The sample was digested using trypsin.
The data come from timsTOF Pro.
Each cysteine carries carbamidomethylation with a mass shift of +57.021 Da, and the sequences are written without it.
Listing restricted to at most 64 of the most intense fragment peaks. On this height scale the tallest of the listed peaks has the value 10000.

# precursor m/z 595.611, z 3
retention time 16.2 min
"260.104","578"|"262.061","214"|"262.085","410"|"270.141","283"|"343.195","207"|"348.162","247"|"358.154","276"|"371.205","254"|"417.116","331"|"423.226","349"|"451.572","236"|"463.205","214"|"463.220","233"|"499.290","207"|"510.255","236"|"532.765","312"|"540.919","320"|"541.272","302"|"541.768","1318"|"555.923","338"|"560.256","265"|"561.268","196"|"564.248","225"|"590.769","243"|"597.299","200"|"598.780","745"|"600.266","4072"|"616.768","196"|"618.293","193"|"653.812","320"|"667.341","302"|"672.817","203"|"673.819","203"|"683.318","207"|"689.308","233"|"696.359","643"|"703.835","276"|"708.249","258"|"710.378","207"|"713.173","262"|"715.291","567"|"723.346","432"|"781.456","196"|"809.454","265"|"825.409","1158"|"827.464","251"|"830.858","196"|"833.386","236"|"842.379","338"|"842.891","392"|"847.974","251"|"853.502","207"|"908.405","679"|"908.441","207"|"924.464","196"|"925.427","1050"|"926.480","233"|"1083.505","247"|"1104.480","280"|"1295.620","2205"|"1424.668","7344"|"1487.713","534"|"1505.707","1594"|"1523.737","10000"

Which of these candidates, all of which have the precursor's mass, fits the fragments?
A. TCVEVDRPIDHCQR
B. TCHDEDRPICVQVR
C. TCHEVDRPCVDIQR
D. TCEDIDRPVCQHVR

A
Matching the b and y ions to the spectrum gives 13 for A, 3 for B, 3 for C and 3 for D.

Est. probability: 0.99
Identified fragments:
260.104,internal CV
262.085,b_2
358.154,y_5^2
371.205,internal VDR
463.205,y_3
463.220,y_7^2
541.272,y_8^2
598.780,y_9^2
600.266,y_4
703.835,y_11-H2O^2
715.291,y_5
833.386,y_13-H2O^2
842.379,y_13^2
908.405,y_7-NH3
925.427,y_7
1295.620,y_10
1424.668,y_11
1505.707,y_12-H2O
1523.737,y_12